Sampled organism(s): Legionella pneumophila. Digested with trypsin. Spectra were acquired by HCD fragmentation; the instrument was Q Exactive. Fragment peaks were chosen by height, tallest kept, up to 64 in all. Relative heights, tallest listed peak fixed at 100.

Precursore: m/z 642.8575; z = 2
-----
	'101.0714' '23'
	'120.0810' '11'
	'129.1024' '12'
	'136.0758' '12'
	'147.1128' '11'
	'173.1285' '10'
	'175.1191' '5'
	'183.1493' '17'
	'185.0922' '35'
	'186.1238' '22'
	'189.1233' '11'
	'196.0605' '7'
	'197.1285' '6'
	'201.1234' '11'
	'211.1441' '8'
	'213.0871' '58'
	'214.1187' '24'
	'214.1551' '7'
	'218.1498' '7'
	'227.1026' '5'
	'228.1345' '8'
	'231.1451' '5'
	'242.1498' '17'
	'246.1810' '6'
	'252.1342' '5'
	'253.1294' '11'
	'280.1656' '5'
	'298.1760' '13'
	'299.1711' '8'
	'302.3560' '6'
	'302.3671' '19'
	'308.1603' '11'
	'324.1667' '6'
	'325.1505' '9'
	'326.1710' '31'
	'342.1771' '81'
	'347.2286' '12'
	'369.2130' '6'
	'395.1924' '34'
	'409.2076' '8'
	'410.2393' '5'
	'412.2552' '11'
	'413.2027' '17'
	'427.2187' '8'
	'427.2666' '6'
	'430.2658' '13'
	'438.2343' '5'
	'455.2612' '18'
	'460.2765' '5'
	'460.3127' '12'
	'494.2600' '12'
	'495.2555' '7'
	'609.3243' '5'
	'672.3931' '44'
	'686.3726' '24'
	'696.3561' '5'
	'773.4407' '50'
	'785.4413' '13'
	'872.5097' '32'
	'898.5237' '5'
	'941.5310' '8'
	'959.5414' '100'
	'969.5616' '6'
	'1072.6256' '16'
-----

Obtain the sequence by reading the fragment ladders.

The 2+ precursor ion, m/z 642.8575, has neutral mass 1283.700 Da.

y series, read from the C-terminus, starting from water plus a proton (19.018):
y1 147.1128: +128.0950 = K
y2 246.1810: +99.0682 = V
y3 347.2286: +101.0476 = T
y4 460.3127: +113.0841 = L/I
y6 672.3931: +212.0804 = possibly D + P (order not shown)
y7 773.4407: +101.0476 = T
y8 872.5097: +99.0690 = V
y9 959.5414: +87.0317 = S
y10 1072.6256: +113.0842 = L/I
Remainder from the last y ion to MH+: 212.08 = possibly D + P (order not shown)

From a start of one proton (1.007), the b ions read from the N-terminal end:
b2 213.0871: +212.0798 = possibly D + P (order not shown)
b3 326.1710: +113.0839 = L/I
b4 413.2027: +87.0317 = S

From these steps alone: [212.0798]LSVT[212.0804]LTVK. Any L could be I.

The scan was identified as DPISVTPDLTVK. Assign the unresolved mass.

- DP: calculated 212.080, observed 212.0798
- PD: calculated 212.080, observed 212.0804
Its calculated mass is 1283.697 Da, and the precursor gives 1283.700.

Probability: 99%
Fragment annotation: {"y1-H2O": 129.1024, "y1": 147.1128, "internal IS-CO": 173.1285, "internal PI-CO": 183.1493, "a2": 185.0922, "internal IS": 201.1234, "internal PI": 211.1441, "b2": 213.0871, "y2": 246.1810, "a3": 298.1760, "b3-H2O": 308.1603, "b3": 326.1710, "y3": 347.2286, "b4-H2O": 395.1924, "b4": 413.2027, "internal TPDL": 427.2187, "y4": 460.3127, "b5-H2O": 494.2600, "y6": 672.3931, "y7": 773.4407, "y8": 872.5097, "y9-H2O": 941.5310, "y9": 959.5414, "y10": 1072.6256}